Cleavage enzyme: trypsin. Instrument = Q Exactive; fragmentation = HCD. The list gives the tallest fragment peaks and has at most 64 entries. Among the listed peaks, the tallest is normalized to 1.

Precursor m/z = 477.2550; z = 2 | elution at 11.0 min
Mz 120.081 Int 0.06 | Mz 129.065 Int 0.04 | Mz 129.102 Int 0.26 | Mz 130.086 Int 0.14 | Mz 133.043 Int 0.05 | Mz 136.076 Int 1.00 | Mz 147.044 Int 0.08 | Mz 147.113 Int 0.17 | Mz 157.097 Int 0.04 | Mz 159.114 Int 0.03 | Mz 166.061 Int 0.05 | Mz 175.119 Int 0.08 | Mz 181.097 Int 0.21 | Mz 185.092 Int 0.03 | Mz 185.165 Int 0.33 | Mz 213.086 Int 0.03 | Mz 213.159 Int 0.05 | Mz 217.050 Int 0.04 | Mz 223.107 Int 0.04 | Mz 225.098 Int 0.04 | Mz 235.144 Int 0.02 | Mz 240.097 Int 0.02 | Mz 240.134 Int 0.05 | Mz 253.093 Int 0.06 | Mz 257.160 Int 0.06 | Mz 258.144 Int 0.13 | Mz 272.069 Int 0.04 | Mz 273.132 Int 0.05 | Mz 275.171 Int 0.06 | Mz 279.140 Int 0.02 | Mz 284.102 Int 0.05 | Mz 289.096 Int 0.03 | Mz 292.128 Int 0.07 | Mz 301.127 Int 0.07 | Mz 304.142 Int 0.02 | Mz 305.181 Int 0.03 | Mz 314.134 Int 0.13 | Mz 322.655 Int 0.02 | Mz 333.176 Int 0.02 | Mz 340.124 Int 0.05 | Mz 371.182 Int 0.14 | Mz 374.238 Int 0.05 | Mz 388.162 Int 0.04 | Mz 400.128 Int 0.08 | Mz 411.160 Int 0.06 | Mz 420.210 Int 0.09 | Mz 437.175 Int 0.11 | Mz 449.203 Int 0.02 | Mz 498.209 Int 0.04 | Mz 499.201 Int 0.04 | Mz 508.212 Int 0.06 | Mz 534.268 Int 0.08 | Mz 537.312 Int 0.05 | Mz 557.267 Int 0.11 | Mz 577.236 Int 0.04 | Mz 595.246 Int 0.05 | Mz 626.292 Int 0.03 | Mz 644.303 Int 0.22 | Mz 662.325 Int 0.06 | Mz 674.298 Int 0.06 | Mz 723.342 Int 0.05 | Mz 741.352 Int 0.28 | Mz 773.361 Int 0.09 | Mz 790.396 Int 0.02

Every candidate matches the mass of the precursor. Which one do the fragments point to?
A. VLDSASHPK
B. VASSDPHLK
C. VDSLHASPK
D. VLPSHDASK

Best fit: D
b and y ions matched in the spectrum: 4 for A, 3 for B, 1 for C and 10 for D.

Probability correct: 0.99
Explained peaks: y1 147.113 | y3 305.181 | y4 420.210 | y5 557.267 | y5++ 279.140 | y6 644.303 | y6++ 322.655 | y7 741.352 | y7++ 371.182 | b2 213.159 | y1-H2O 129.102 | y1-NH3 130.086 | y6-H2O 626.292 | y7-H2O 723.342 | a2 185.165 | internal-SHD 340.124 | internal-SHDA 411.160 | internal-PSHD 437.175 | internal-PSHDA 508.212 | internal-PSHDAS 595.246